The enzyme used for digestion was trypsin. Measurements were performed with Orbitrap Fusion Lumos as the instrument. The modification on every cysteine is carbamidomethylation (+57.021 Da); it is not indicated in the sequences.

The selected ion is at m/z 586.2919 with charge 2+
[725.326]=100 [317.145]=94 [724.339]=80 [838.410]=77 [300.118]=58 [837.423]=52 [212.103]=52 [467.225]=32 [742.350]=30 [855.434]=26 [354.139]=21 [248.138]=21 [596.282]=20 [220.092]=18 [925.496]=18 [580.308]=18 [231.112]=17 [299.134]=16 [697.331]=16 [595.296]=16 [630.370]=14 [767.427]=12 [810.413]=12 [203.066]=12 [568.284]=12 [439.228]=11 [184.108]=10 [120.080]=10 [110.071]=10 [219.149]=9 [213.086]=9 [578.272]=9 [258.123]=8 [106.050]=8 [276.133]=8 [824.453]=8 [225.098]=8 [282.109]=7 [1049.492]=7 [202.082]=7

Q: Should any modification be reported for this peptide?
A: No modifications to list.

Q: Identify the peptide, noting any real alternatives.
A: QFISHELPNS (very strong, 99%)

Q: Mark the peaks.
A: 725.326 [b6-NH3], 317.145 [y3], 724.339 [b6-H2O], 838.410 [b7-NH3], 300.118 [y3-NH3], 837.423 [b7-H2O], 212.103 [PN internal], 467.225 [ISHE internal], 742.350 [b6], 855.434 [b7], 354.139 [SHE internal], 248.138 [a2], 596.282 [b5-NH3], 220.092 [y2], 299.134 [y3-H2O], 595.296 [b5-H2O], 203.066 [y2-NH3], 184.108 [PN-CO internal], 120.080 [immonium F], 110.071 [immonium H], 258.123 [b2-H2O], 106.050 [y1], 276.133 [b2], 225.098 [SH internal], 202.082 [y2-H2O]

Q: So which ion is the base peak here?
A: The peak at m/z 725.326 comes from b6-NH3, that is, the first 6 residues (QFISHE), charge 1+ after loss of ammonia.

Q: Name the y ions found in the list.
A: y1, y2 and y3.

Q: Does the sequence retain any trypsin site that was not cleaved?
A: No, none.

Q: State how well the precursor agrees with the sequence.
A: Error in ppm: +2.0 (calculated m/z 586.2907).